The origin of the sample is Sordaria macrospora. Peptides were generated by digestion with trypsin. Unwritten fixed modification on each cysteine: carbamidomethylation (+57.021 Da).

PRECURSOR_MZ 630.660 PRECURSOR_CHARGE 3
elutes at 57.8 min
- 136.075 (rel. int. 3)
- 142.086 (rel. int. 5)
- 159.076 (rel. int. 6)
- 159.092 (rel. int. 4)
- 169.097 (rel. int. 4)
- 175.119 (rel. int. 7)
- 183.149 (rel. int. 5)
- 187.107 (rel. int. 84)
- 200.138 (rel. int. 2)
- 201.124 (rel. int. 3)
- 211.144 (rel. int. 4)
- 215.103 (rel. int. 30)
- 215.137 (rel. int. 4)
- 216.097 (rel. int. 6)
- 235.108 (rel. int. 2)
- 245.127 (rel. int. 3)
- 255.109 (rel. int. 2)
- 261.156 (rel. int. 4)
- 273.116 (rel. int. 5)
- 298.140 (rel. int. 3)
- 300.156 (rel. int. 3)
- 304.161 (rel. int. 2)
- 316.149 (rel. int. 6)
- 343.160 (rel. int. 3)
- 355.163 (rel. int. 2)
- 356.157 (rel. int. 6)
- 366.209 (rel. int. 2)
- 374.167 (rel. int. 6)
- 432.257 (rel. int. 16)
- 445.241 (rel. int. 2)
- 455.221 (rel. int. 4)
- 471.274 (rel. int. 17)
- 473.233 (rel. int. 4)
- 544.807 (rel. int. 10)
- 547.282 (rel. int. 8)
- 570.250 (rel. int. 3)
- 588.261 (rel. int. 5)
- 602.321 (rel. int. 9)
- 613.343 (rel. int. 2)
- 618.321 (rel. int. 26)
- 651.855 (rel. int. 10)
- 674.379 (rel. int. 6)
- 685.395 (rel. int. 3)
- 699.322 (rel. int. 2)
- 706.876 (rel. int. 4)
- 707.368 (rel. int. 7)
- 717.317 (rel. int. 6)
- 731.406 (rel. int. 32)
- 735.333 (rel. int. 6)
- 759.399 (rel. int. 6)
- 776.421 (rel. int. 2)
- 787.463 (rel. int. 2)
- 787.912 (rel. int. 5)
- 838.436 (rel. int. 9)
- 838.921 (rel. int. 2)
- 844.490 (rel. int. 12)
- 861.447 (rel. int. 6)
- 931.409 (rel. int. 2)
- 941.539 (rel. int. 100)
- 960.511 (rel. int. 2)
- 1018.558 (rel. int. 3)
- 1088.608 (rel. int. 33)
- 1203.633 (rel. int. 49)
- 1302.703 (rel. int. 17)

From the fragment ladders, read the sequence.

The precursor ion (m/z 630.660, charge 3+) has a neutral mass of 1888.958 Da.

Here is the y series, read from the C-terminus and starting from water plus a proton (19.018):
y1 175.119: +156.101 = R
y2 304.161: +129.042 = E
y3 432.257: +128.096 = K
y4 547.282: +115.025 = D
y5 618.321: +71.039 = A
y6 731.406: +113.085 = L/I
y7 844.490: +113.084 = L/I
y8 941.539: +97.049 = P
y9 1088.608: +147.069 = F
y10 1203.633: +115.025 = D
y11 1302.703: +99.070 = V
The last y ion falls 587.26 short of MH+, which corresponds to residues left unassigned

Start at 1.007 (a proton) and follow the b series from the N-terminus:
b2 215.103: +214.096 = a gap that could be D + V
b3 316.149: +101.046 = T
b(n) 588.261: +272.112 = residues left unassigned

Reading, N- to C-terminus: [gap 214.096]T[gap 272.112]VDFPLLADKER (unresolved stretches are given as masses). Read L as L or I.

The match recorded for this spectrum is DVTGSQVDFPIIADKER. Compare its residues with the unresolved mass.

214.096 = DV (calculated 214.095)
272.112 = GSQ (calculated 272.112)
Total: 1888.953 Da calculated, 1888.958 Da from the precursor.

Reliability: confident, 99%
Assigned peaks:
ion	m/z
y1	175.119
y2	304.161
y3	432.257
y4	547.282
y5	618.321
y6	731.406
y6++	366.209
y7	844.490
y8	941.539
y8++	471.274
y9	1088.608
y9++	544.807
y10	1203.633
y10++	602.321
y11	1302.703
y11++	651.855
y13++	759.399
y14++	787.912
y15++	838.436
b2	215.103
b3	316.149
b6	588.261
y12-H2O++	706.876
y12-NH3++	707.368
b3-H2O	298.140
b4-H2O	355.163
b6-H2O	570.250
b9-H2O	931.409
a2	187.107
internal-TG	159.076
internal-PI-CO	183.149
internal-VT	201.124
internal-PI	211.144
internal-SQ	216.097
internal-FP	245.127
internal-IAD	300.156
internal-QVD	343.160
internal-TGSQ	374.167